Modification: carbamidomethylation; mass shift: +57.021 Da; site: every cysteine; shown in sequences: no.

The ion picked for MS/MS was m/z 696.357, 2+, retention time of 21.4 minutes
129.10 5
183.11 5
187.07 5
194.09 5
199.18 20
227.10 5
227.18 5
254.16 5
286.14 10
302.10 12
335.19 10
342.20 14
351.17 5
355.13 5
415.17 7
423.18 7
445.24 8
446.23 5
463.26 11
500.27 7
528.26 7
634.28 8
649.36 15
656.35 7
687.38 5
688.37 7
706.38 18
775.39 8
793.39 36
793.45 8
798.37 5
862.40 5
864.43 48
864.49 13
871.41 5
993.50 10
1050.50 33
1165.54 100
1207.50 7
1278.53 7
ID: LLDGEASGSVQTSK
How sure: confident
Modified residues: none
Calculated mass: 1390.6940 Da
Bonds covered: 8 of 13
Residues the ladder does not order: S9-Q11, T12-K14
Matched peaks:
129.10 5 ?
183.11 5 ?
187.07 5 ?
194.09 5 ?
199.18 20 a2
227.10 5 ?
227.18 5 b2
254.16 5 ?
286.14 10 int. LDG
302.10 12 int. DGE
335.19 10 y3
342.20 14 b3
351.17 5 ?
355.13 5 ?
415.17 7 ?
423.18 7 ?
445.24 8 y4-H2O
446.23 5 y4-NH3
463.26 11 ?
500.27 7 a5
528.26 7 b5
634.28 8 ?
649.36 15 y6
656.35 7 ?
687.38 5 ?
688.37 7 y7-H2O
706.38 18 y7
775.39 8 y8-H2O
793.39 36 y8
793.45 8 ?
798.37 5 ?
862.40 5 ?
864.43 48 y9
864.49 13 ?
871.41 5 ?
993.50 10 y10
1050.50 33 y11
1165.54 100 y12
1207.50 7 ?
1278.53 7 ?

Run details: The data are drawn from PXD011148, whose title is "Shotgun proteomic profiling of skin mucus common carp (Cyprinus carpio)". Origin (species): Cyprinus carpio. The sample: material: skin mucus; treatment: Ichthyophthirius multifiliis exposure by cohabitation; time: 1 day post-exposure; group: exposed 1 day. Peptides were generated by digestion with trypsin. Measurements were performed with TripleTOF 5600 as the instrument.